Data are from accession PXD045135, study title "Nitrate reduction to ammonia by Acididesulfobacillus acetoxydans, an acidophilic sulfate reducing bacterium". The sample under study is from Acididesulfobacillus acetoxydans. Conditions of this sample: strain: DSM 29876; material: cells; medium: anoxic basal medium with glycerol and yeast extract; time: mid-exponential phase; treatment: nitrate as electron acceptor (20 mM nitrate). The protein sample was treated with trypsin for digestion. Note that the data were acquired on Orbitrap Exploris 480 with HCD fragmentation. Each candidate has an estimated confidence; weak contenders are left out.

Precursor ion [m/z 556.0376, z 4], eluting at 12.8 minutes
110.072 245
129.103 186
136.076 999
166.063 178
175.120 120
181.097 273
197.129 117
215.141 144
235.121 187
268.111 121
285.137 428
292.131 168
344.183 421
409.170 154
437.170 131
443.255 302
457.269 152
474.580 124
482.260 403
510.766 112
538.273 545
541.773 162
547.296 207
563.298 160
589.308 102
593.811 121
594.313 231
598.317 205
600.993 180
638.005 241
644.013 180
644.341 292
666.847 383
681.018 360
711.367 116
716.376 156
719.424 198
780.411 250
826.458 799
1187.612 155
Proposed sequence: YQELQQVHLTHSPEEARR (secure)
Mods: none; Monoisotopic mass: 2220.1036 Da; Precursor mass error: +8.0 ppm; Matched intensity: 36%; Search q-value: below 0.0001; Protein: Sporulation protein YqfD (DEACI_1273, A0A8S0Y4Z4); Organism: Acididesulfobacillus acetoxydans; Stretches of unproven order: Y1-Q2, T10-R17
Fragment annotation:
| m/z | ion |
|---|---|
| 110.072 | imm H |
| 136.076 | imm Y |
| 175.120 | y1 |
| 292.131 | b2 |
| 541.773 | y9^2 |
| 563.298 | y14^3 |
| 589.308 | y10-H2O^2 |
| 598.317 | y10^2 |
| 600.993 | y15^3 |
| 644.013 | y16^3 |
| 644.341 | y16^3+i |
| 666.847 | y11^2 |
| 716.376 | y12^2 |
| 780.411 | y13^2 |